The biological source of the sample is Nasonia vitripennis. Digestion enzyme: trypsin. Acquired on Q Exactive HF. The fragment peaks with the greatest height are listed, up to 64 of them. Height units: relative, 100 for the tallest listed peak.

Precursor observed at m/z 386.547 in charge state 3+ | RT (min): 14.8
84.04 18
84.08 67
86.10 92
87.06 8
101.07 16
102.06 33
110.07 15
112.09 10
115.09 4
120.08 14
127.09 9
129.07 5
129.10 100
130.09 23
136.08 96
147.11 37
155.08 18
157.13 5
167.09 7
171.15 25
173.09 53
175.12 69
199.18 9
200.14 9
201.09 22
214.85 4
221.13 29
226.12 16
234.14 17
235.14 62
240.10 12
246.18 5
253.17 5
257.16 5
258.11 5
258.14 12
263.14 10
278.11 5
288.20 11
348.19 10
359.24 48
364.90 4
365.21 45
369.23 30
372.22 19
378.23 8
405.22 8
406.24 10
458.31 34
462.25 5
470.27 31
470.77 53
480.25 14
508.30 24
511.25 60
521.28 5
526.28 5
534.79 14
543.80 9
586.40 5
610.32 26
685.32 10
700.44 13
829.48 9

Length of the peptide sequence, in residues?
10 amino acid residues.

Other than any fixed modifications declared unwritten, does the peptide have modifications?
Modifications to report: none.

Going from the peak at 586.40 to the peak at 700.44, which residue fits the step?
The gap equals 114.04 and corresponds to asparagine (N), which has a residue mass of 114.04.

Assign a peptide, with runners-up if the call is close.
- AEQENKVALR - 0.99

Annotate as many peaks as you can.
- 175.12: y1
- 288.20: y2
- 359.24: y3
- 458.31: y4
- 586.40: y5
- 700.44: y6
- 829.48: y7
- 543.80: y9^2
- 201.09: b2
- 406.24: y7-18^2
- 470.27: y8-18^2
- 470.77: y8-17^2
- 534.79: y9-18^2
- 173.09: a2
- 84.04: Imm-E-18
- 84.08: Imm-K-17
- 86.10: Imm-L/I
- 87.06: Imm-N
- 101.07: Imm-Q
- 102.06: Imm-E
- 112.09: Imm-R-17

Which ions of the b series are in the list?
b2.